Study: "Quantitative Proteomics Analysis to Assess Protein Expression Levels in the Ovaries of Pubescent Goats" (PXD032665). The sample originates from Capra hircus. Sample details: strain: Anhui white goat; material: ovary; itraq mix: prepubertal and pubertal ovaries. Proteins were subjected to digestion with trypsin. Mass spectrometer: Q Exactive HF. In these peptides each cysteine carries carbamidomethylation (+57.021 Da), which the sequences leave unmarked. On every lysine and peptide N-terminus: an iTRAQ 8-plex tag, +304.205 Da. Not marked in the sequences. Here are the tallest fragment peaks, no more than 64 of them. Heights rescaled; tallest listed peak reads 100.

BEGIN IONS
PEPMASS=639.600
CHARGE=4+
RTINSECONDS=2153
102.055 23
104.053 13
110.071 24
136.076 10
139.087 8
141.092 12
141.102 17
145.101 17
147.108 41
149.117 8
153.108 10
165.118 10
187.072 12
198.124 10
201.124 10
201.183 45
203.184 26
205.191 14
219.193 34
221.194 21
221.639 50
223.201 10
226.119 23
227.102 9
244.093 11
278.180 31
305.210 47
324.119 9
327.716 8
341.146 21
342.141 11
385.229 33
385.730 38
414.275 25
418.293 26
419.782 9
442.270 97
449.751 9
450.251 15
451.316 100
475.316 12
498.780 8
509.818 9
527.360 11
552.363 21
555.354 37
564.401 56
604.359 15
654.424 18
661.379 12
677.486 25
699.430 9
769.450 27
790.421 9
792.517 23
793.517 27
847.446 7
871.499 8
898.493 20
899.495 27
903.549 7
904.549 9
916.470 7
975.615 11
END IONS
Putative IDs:
#1 LGEGEGSMTKEEFTK [0.99]
Modifications: only the fixed ones
Monoisotopic mass: 2554.3717 Da
Explained intensity: 22%
Bonds covered: 9 of 14
From protein: Sorting nexin (SNX6, A0A452F2R6)
Location: 110-124
Order not fixed by the main ion series: S7-E12
Assignments: 451.316 y1, 305.210 cleaved tag, 418.293 b1, 102.055 imm. E, 552.363 y2, 604.359 b3, 104.053 imm. M, 475.316 b2, 661.379 b4, 699.430 y3, 790.421 b5, 916.470 b7-H2O, 847.446 b6
Probable co-eluting peptide: HLVDEPQNLIK [z=3] - 555.354 b2, 564.401 y2, 654.424 b3, 677.486 y3, 769.450 b4, 898.493 b5